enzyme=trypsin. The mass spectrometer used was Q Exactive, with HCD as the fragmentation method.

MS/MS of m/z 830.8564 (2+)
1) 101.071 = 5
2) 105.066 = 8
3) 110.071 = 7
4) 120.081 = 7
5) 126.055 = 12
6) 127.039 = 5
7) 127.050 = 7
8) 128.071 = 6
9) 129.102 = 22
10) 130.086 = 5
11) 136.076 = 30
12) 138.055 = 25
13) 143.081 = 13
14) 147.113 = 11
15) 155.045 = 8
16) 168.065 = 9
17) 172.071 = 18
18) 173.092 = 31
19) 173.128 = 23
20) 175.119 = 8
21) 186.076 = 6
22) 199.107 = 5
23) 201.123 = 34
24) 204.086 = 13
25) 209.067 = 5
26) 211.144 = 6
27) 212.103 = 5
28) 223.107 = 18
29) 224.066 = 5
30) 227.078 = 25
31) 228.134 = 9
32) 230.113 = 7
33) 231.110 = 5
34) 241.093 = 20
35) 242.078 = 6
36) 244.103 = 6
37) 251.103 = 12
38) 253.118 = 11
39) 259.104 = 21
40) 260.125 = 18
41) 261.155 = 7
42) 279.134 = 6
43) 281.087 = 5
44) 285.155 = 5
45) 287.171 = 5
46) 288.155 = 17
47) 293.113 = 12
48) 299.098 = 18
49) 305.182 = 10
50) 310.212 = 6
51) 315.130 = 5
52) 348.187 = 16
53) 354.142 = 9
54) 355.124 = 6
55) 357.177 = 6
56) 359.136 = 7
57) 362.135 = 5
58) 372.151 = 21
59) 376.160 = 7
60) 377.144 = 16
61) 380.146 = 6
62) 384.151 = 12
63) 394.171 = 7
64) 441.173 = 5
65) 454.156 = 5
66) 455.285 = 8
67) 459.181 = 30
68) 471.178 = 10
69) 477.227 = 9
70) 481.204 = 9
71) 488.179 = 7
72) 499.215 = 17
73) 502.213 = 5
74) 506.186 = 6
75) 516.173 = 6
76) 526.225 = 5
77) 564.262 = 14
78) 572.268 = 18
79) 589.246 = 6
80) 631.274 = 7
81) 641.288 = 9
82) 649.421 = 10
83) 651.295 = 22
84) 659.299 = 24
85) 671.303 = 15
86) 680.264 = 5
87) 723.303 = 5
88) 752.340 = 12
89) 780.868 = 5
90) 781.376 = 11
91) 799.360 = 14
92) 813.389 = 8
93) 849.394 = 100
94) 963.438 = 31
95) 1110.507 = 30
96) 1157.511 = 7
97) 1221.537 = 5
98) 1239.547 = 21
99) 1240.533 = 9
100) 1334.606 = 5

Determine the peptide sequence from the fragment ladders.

Neutral mass 1659.698 Da (precursor m/z 830.8564, 2+).

y ladder from the C-terminus, baseline water + proton = 19.018:
y1 147.113: +128.095 = K
y2 261.155: +114.042 = N
y3 348.187: +87.032 = S
y4 477.227: +129.040 = E
y5 564.262: +87.035 = S
y6 651.295: +87.033 = S
y7 752.340: +101.045 = T
y8 849.394: +97.054 = P
y9 963.438: +114.044 = N
y10 1110.507: +147.069 = F
y11 1239.547: +129.040 = E
Whole peptide (MH+) minus the last y ion: 421.16 = a gap of unknown composition

Series: b; read from: N-terminus; start: a proton (1.007):
b2 172.071: +171.064 = a gap consistent with G + N
b3 259.104: +87.033 = S

Between the cleavages of b 259.104 and y 1239.547, by the precursor mass: 163.06 = Y

The steps fix [171.064]SYEFNPTSSESNK, where a mass stands for residues that they leave open.

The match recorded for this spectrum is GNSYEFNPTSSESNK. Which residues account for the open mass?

Gap 171.064 -> GN (171.064)
Calculated mass 1659.701 Da; observed 1659.698 Da.

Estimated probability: 99%
Marked peaks:
* 120.081 = imm F
* 129.102 = y1-H2O
* 130.086 = y1-NH3
* 136.076 = imm Y
* 147.113 = y1
* 155.045 = b2-NH3
* 172.071 = b2
* 231.110 = a3
* 241.093 = b3-H2O
* 242.078 = b3-NH3
* 259.104 = b3
* 261.155 = y2
* 348.187 = y3
* 362.135 = int SYE-H2O
* 380.146 = int SYE
* 477.227 = y4
* 502.213 = int PTSSE
* 564.262 = y5
* 589.246 = int PTSSES
* 651.295 = y6
* 680.264 = b6-H2O
* 752.340 = y7
* 849.394 = y8
* 963.438 = y9
* 1110.507 = y10
* 1221.537 = y11-H2O
* 1239.547 = y11